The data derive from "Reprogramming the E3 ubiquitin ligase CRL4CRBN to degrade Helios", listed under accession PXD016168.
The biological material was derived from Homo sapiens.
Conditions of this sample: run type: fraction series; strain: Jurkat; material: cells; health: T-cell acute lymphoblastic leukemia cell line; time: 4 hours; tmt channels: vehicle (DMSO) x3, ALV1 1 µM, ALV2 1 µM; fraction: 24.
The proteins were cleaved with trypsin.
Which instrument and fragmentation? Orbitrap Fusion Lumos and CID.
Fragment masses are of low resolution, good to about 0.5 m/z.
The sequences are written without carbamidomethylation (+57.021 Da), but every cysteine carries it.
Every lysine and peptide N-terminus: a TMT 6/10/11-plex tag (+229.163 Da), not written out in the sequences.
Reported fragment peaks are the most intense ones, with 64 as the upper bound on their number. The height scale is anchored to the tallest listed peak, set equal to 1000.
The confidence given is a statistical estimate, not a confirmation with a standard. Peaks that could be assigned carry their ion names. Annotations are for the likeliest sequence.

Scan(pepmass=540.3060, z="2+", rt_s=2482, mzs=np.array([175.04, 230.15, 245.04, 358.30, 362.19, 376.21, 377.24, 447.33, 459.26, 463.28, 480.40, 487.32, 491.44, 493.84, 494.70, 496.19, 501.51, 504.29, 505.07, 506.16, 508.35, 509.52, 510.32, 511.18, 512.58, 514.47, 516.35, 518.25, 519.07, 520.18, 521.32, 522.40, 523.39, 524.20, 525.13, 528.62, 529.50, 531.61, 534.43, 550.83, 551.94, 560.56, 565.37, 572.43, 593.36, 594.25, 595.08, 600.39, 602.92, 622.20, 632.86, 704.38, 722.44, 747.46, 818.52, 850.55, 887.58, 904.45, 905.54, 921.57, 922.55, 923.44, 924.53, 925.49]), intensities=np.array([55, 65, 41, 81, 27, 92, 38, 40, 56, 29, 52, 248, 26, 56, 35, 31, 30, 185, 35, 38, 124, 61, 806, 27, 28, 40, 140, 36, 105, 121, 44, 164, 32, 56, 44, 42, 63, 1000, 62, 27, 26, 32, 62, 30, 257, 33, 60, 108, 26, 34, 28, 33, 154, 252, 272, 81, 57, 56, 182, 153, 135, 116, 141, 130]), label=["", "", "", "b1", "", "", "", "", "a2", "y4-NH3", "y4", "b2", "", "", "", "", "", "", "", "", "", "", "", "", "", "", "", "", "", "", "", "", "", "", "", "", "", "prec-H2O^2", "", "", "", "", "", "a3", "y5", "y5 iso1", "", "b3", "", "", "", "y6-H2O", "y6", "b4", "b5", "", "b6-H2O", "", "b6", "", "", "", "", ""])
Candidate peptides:
- QELFASR | almost certain
Modifications: only the fixed ones
Theoretical neutral mass: 1078.5974 Da
Precursor mass error: +0.0 ppm
Bonds covered: 6 of 6
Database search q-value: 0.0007
Order taken from the database: none